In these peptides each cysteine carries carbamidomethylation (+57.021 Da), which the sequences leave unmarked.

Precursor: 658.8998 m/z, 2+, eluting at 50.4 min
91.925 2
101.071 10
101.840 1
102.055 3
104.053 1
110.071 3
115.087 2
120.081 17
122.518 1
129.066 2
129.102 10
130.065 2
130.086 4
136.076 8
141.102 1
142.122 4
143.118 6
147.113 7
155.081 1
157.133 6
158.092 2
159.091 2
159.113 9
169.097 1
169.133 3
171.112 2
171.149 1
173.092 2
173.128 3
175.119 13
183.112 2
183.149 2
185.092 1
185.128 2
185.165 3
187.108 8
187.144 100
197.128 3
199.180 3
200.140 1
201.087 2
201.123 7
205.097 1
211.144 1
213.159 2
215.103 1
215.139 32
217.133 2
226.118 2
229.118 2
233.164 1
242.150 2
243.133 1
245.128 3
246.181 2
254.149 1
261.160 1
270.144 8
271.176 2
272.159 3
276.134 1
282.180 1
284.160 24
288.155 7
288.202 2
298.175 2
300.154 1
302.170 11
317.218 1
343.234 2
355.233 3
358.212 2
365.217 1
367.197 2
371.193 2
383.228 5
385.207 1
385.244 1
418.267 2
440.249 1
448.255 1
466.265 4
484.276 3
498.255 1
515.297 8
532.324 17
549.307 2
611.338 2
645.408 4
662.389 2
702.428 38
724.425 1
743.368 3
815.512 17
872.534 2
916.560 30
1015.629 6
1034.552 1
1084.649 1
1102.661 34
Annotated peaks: 187.144 = a(2) | 702.428 = y(6) | 1102.661 = y(10) | 215.139 = b(2) | 916.560 = y(8) | 284.160 = b(3)-H2O | 120.081 = Imm-F | 532.324 = y(4) | 815.512 = y(7) | 175.119 = y(1) | 302.170 = b(3) | 159.113 = int. SV-CO | 515.297 = y(4)-NH3 | 270.144 = int. SVT-H2O | 187.108 = int. SV | 201.123 = int. IS | 288.155 = int. SVT | 1015.629 = y(9) | 143.118 = int. IG-CO | 383.228 = b(4)-H2O | 645.408 = y(5) | 197.128 = b(2)-H2O | 173.128 = int. IS-CO | 245.128 = int. PF | 272.159 = int. TIG | 484.276 = b(5)-H2O | 217.133 = int. PF-CO | 271.176 = y(2)-NH3 | 358.212 = int. LPF | 171.112 = int. IG | 158.092 = y(1)-NH3 | 183.112 = int. IS-H2O | 183.149 = int. LP-CO | 288.202 = y(2) | 233.164 = int. FL-CO | 261.160 = int. FL | 254.149 = int. TIG-H2O | 169.097 = int. SV-H2O | 211.144 = int. LP | 385.244 = int. TIGL | 1084.649 = y(10)-H2O
Likeliest peptide: TISVTIGLPFLR, confident, 99%
Modifications: none; Monoisotopic mass: 1315.7864 Da; Precursor error: -1.0 ppm; Explained intensity: 75%; Source protein: 4-hydroxythreonine-4-phosphate dehydrogenase (Cthe_0928, A3DDY3); Protein's organism: Acetivibrio thermocellus; Observed mass: 1315.785 Da; Order not shown by the fragments: T1-I2, P9-F10

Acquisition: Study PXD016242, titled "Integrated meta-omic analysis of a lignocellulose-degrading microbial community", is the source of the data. The sample: organism: SEM1b microbial consortium (Ruminiclostridium thermocellum, Coprothermobacter proteolyticus, Methanothermobacter thermautotrophicus and others); material: cells from culture; medium: spruce cellulose medium; time: 13 h. Digestion protease: trypsin. MS2 spectra: HCD, acquired on Q Exactive.